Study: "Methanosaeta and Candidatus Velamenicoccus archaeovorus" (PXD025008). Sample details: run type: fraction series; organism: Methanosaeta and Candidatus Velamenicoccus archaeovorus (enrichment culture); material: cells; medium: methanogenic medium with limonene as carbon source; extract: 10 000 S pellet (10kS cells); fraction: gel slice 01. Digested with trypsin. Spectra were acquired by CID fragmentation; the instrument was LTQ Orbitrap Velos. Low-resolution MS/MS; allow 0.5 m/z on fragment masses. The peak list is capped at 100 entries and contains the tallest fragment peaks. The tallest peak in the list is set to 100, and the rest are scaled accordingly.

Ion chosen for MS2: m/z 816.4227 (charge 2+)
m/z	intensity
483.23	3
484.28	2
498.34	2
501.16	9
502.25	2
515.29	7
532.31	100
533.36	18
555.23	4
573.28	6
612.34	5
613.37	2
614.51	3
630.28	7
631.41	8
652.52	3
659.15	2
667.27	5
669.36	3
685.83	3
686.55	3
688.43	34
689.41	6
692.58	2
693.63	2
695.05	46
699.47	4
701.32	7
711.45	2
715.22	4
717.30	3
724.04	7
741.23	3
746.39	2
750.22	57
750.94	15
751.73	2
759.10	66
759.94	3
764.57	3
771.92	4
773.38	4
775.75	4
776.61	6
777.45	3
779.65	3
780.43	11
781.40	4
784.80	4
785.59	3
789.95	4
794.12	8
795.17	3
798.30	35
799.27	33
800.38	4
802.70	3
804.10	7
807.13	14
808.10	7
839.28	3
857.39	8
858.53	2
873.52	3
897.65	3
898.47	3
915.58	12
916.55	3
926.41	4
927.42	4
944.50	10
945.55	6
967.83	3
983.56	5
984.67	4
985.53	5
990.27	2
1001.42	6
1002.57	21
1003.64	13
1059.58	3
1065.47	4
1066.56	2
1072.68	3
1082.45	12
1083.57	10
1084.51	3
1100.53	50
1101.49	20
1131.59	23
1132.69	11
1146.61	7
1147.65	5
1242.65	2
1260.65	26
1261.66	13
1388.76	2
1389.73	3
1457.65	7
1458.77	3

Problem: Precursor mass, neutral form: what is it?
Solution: The expression (m/z − 1.00728) × 2 evaluates to 1630.831 Da.

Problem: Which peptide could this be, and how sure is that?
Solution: DQKEESVQGVPFLR
Reliability: 99%

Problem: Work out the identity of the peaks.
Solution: 532.31 y4, 759.10 y13++, 1100.53 b10, 695.05 y12++, 798.30 b7-H2O, 688.43 y6, 1260.65 y11, 1131.59 y10, 1002.57 y9, 1101.49 b10 isotope, 533.36 y4 isotope, 1003.64 y9 isotope, 1261.66 y11 isotope, 915.58 y8, 1082.45 b10-H2O, 1132.69 y10 isotope, 1083.57 b10-H2O isotope, 944.50 b8, 501.16 b4, 631.41 y5, 630.28 b5, 515.29 y4-NH3, 1457.65 b13, 945.55 b8 isotope, 1001.42 b9, 985.53 y9-NH3, 612.34 b5-H2O, 926.41 b8-H2O, 717.30 b6, 916.55 y8 isotope, 1458.77 b13 isotope, 898.47 y8-NH3, 483.23 b4-H2O, 1242.65 y11-H2O, 502.25 b4 isotope, 1388.76 y12

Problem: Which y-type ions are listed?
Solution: y4, y5, y6, y8, y9, y10, y11, y12 and y13.

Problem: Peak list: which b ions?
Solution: b4, b5, b6, b8, b9, b10 and b13.

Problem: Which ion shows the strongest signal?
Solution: It is y4 at m/z 532.31: the last 4 residues (PFLR), charge 1+.